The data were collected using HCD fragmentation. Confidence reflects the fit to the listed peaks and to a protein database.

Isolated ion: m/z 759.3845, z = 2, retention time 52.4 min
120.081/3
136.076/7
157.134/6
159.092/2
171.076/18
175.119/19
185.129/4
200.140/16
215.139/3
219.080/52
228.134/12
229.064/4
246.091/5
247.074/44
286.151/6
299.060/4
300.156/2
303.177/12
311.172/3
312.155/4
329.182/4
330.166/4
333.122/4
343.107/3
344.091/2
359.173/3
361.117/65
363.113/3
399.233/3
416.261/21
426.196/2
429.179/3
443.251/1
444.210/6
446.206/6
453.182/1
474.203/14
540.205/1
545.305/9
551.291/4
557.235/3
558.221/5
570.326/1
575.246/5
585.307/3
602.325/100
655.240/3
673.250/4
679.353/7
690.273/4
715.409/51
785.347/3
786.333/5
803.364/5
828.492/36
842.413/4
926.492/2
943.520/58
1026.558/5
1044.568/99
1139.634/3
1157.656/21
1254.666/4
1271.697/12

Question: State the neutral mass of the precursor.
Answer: A neutral mass of 1516.754 Da follows from (m/z − 1.00728) × 2.

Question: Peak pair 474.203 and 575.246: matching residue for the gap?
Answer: Delta = 101.043; match: threonine (T) (residue mass 101.048).

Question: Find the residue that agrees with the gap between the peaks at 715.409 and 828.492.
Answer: Here the gap is 113.083, a match for leucine or isoleucine (L/I) with its residue mass of 113.084.

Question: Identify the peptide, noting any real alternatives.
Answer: DMNLTDLLGELQR
Probability correct: 0.99

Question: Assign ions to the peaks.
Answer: 175.119: y1, 200.140: internal NL-CO, 215.139: internal LT, 219.080: a2, 228.134: internal NL, 229.064: b2-H2O, 246.091: internal MN, 247.074: b2, 286.151: y2-NH3, 300.156: internal LGE, 303.177: y2, 311.172: internal NLT-H2O, 312.155: internal LTD-H2O, 329.182: internal NLT, 330.166: internal LTD, 333.122: a3, 343.107: b3-H2O, 344.091: b3-NH3, 359.173: internal MNL, 361.117: b3, 399.233: y3-NH3, 416.261: y3, 443.251: internal LTDL, 444.210: internal NLTD, 446.206: a4, 474.203: b4, 545.305: y4, 557.235: b5-H2O, 558.221: b5-NH3, 570.326: y10-H2O++, 575.246: b5, 602.325: y5, 673.250: b6-NH3, 690.273: b6, 715.409: y6, 785.347: b7-H2O, 786.333: b7-NH3, 803.364: b7, 828.492: y7, 926.492: y8-NH3, 943.520: y8, 1026.558: y9-H2O, 1044.568: y9, 1139.634: y10-H2O, 1157.656: y10, 1254.666: y11-NH3, 1271.697: y11

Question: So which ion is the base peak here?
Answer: m/z 602.325, ion y5, the last 5 residues (GELQR), charge 1+.